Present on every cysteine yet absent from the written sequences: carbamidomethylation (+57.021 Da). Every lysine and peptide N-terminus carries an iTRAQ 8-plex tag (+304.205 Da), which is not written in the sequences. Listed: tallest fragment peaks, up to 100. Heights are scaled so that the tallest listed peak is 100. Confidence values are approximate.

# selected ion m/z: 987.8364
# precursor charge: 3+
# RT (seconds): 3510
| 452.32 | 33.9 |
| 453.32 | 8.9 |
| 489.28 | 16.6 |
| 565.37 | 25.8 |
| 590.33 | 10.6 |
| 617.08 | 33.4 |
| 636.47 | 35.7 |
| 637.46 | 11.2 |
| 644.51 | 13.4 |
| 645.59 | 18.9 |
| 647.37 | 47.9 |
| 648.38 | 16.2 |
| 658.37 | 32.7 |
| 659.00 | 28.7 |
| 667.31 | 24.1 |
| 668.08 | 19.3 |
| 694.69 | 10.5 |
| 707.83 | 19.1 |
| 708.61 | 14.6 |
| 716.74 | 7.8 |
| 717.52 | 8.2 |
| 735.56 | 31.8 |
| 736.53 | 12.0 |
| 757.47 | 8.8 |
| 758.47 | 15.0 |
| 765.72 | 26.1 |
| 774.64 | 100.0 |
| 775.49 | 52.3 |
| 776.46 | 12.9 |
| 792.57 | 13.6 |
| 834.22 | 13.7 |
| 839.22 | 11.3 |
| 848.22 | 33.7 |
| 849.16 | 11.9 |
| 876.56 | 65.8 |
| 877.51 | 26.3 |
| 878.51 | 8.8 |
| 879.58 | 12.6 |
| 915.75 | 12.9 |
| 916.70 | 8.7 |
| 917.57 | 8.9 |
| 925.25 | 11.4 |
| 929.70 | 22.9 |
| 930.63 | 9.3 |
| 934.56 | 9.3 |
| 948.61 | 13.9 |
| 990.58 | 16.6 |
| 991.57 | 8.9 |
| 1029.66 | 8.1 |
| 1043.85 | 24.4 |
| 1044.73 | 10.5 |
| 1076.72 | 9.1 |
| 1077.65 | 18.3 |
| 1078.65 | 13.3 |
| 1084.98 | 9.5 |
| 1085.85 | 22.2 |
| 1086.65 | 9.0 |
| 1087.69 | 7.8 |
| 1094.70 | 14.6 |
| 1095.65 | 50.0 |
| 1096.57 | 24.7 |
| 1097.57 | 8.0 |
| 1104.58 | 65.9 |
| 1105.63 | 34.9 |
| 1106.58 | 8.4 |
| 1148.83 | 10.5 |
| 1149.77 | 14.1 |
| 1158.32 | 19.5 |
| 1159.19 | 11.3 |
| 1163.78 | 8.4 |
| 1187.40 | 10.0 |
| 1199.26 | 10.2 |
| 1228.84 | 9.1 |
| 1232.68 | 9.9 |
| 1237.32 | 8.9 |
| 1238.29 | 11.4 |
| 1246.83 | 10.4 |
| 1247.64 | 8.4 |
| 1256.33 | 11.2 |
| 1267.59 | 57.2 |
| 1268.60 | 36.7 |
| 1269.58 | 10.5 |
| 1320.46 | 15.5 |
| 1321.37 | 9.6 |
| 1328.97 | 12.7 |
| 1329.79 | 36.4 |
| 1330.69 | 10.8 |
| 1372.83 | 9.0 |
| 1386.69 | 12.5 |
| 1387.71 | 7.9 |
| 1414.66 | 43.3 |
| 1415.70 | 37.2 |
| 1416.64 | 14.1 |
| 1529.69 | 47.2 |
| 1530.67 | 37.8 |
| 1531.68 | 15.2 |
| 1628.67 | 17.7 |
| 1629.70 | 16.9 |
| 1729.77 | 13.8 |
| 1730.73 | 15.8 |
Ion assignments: 489.28 = y4, 590.33 = y5 +T, 647.37 = y6 +G, 876.56 = y8 +TQ, 1104.58 = y10 +DL, 1267.59 = y11 +Y, 1414.66 = y12 +F, 707.83 = y12 2+, 1529.69 = y13 +D, 1729.77 = y15 +TV, 1163.78 = y21 2+, 1199.26 = y22 2+ +A, 452.32 = b1 +F, 565.37 = b2 +L, 636.47 = b3 +A, 735.56 = b4 +V, 792.57 = b5 +G, 879.58 = b6 +S, 1095.65 = b8 +SE, 1232.68 = b9 +H, 617.08 = b9 2+, 716.74 = b11 2+ +TV, 774.64 = b12 2+ +D, 848.22 = b13 2+ +F, 929.70 = b14 2+ +Y, 1043.85 = b16 2+ +DL, 1158.32 = b18 2+ +TQ, 1237.32 = b20 2+ +GT, 717.52 = b4-H2O, 948.61 = b7-H2O, 1077.65 = b8-H2O, 765.72 = y13 2+ or b12-H2O 2+, 453.32 = b1 M+1, 637.46 = b3 M+1, 648.38 = y6 M+1, 736.53 = b4 M+1, 877.51 = y8 M+1, 1078.65 = b8-H2O M+1, 1096.57 = b8 M+1, 1105.63 = y10 M+1, 1268.60 = y11 M+1, 1415.70 = y12 M+1, 1530.67 = y13 M+1, 1730.73 = y15 M+1
Candidates:
1. FLAVGSSEHTVDFYDLTQGTSLNR - 99%
PTMs: only the fixed ones
Calculated monoisotopic mass: 2960.4823 Da
Mass error: +1.7 ppm
Backbone bonds with an ion: 16 of 23
Observed mass: 2960.487 Da
Order not shown by the fragments: S7-E8, T10-V11, D15-L16, T17-Q18, S21-R24

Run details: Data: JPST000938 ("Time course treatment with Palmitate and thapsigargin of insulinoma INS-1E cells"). Biological source: Rattus rattus. Sample conditions: material: INS-1E insulinoma cells; strain: INS-1E. The peptides result from digestion with trypsin. Instrument and fragmentation method: LTQ Orbitrap Velos, CID. MS2 resolution: low (0.5 m/z tolerance).